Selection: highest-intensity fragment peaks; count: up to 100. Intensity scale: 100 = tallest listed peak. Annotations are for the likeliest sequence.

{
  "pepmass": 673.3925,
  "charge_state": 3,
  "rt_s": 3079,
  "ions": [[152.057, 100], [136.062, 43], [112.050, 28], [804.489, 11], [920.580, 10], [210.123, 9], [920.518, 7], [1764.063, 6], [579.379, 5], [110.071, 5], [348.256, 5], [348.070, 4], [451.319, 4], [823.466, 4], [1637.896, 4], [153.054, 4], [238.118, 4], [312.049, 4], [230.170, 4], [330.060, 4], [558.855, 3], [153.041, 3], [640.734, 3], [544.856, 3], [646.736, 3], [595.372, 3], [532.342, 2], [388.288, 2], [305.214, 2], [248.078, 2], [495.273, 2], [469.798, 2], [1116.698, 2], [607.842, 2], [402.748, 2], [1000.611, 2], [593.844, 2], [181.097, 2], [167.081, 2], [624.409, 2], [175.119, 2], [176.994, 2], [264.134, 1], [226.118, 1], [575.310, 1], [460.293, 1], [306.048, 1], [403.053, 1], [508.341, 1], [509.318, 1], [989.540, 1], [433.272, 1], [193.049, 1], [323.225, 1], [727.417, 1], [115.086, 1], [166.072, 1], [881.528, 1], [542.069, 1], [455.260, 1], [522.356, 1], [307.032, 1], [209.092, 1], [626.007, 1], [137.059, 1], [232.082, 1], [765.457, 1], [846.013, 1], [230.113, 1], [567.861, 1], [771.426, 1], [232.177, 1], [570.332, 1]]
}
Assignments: y1 +K(tmtpro) (451.319), y2 +A (522.356), y3 +G (579.379), y5 +PQ (804.489), y5 2+ (402.748), y7 +PV (1000.611), b6 2+ (607.842), b4-H3PO4 (920.580), b5-H3PO4 2+ (509.318), b6-H3PO4 (1116.698), b6-H3PO4 2+ (558.855), precursor-H3PO4 3+ (640.734), whole tag (305.214)
Ranked matches:
  (tmtpro)-GK(tmtpro)GS(ph)PVPQGAK(tmtpro): strong
Molecular formula: C68[13C]21H152N17[15N]6O26P | Bond coverage: 5 of 10 | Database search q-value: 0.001 | Residues the ladder does not order: G1-S4, P5-V6, P7-Q8

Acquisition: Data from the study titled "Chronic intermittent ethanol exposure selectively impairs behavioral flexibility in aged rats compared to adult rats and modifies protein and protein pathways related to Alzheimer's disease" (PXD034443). In terms of species, the sample is from Rattus norvegicus. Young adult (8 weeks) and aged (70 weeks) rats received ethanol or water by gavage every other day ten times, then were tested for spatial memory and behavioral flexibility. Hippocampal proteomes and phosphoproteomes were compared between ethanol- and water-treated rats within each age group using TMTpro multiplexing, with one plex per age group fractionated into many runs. Experimental condition: material: hippocampus; time: young adult (8 weeks old at start); extract: phosphopeptide enrichment; tmt mix: ethanol gavage and water gavage rats; fraction: 10. Protease: trypsin. Instrument of acquisition: Q Exactive HF.